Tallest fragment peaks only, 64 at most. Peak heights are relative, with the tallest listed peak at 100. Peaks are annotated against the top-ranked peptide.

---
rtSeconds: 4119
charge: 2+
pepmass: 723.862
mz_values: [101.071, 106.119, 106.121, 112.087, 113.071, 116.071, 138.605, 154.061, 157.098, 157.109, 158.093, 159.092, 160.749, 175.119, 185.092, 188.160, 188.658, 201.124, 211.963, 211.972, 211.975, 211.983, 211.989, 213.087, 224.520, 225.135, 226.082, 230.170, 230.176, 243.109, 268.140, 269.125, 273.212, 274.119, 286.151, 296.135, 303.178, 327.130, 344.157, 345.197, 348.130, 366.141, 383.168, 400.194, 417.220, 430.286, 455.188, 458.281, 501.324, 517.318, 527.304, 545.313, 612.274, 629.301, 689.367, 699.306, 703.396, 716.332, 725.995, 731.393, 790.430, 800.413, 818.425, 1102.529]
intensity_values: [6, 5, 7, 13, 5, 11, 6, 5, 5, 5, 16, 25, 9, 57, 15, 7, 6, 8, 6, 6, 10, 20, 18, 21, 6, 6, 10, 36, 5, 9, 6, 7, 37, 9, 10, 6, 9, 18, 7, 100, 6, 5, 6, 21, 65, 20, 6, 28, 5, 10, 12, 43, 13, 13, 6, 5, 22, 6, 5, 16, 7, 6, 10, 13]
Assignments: {"y1 +R": 175.119, "y2 +Q": 303.178, "y3 +N": 417.220, "y5 +PD": 629.301, "y6 +S": 716.332, "y9 +ISW": 1102.529, "b1 +[TMT6plex]-D": 345.197, "b2 +I": 458.281, "b3 +S": 545.313, "b4 +W": 731.393, "b5 +S": 818.425, "y1-H2O": 157.109, "y1-NH3": 158.093, "y2-NH3": 286.151, "y3-NH3": 400.194, "y5-NH3": 612.274, "y6-NH3": 699.306, "b3-H2O": 527.304, "b5-H2O": 800.413, "a2": 430.286, "a3": 517.318, "a4": 703.396, "a5": 790.430, "int(SP-CO)": 157.098, "int(SP)": 185.092, "int(IS)": 201.124, "int(PD)": 213.087, "int(NQ)": 243.109, "int(SW)": 274.119, "int(PDN)": 327.130, "int(PDNQ)": 455.188, "imm(Q)": 101.071, "imm(R-NH3)": 112.087, "imm(W)": 159.092, "whole tag": 230.170}
Match: [TMT6plex]-DISWSPDNQR (high, 99%)
Calculated monoisotopic mass: 1445.7102 Da
Explained intensity: 74%
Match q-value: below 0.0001
Precursor neutral mass: 1445.709 Da

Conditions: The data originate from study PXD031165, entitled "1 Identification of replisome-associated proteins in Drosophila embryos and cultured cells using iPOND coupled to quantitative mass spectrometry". The biological material was derived from Drosophila melanogaster. The sample: material: whole embryos; time: 3-5 h after egg laying (post-MZT); extract: iPOND streptavidin pull-down of EdU-labelled nascent chromatin; multiplexed conditions: EdU pulse and thymidine chase replicates. Peptides were generated by digestion with trypsin. The method of fragmentation was HCD.